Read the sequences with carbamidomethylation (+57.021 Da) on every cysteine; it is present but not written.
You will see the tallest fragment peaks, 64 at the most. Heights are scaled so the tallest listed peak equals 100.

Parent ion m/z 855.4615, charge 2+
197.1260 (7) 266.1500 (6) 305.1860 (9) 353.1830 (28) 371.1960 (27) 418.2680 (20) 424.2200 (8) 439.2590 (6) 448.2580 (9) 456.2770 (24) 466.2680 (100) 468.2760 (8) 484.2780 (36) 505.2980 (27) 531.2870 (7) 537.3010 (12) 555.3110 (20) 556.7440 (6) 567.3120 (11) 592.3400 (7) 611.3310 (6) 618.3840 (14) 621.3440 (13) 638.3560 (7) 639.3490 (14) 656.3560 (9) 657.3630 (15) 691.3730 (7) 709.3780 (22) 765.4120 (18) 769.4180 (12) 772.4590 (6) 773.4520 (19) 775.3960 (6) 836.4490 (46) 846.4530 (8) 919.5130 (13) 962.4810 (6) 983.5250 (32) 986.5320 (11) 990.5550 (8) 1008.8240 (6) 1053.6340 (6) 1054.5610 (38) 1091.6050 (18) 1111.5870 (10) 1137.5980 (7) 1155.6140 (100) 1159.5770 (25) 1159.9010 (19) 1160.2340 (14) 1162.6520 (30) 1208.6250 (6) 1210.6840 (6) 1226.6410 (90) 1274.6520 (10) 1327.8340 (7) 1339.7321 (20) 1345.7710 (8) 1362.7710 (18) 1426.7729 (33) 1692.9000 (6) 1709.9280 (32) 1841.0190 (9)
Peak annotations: 305.1860 = y3+ +GTK | 418.2680 = y4+ +L | 505.2980 = y5+ +S | 618.3840 = y6+ +L | 765.4120 = y7+ +M[+15.9949] | 836.4490 = y8+ +A | 983.5250 = y9+ +F | 1054.5610 = y10+ +A | 1155.6140 = y11+ +T | 1226.6410 = y12+ +A | 1339.7321 = y13+ +I | 1426.7729 = y14+ +S | 371.1960 = b4+ | 484.2780 = b5+ +I | 555.3110 = b6+ +A | 656.3560 = b7+ +T | 772.4590 = y8-CH4SO+ | 1091.6050 = y11-CH4SO+ | 1137.5980 = y11-H2O+ | 1162.6520 = y12-CH4SO+ | 1208.6250 = y12-H2O+ | 1362.7710 = y14-CH4SO+ | 266.1500 = b3-H2O+ | 353.1830 = b4-H2O+ | 466.2680 = b5-H2O+ | 537.3010 = b6-H2O+ | 638.3560 = b7-H2O+ | 709.3780 = b8-H2O+ | 1274.6520 = b13-H2O+ | 846.4530 = p-H2O++ | 1709.9280 = p+
Match: SPVSIATAFAM[+15.9949]LSLGTK (99%)
Mods: oxidation on M11; Precursor error: +0.9 ppm; Intensity explained: 71%; Bonds covered: 12 of 16; Source protein: Alpha-1-antitrypsin (SERPINA1, P01009); Specificity: one end was not made by the enzyme; Order not shown by the fragments: S1-V3, G15-K17

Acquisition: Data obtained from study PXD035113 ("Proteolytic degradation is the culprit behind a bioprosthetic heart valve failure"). The biological source of the sample is Homo sapiens. Cleavage enzyme: trypsin. The instrument in this experiment was maXis.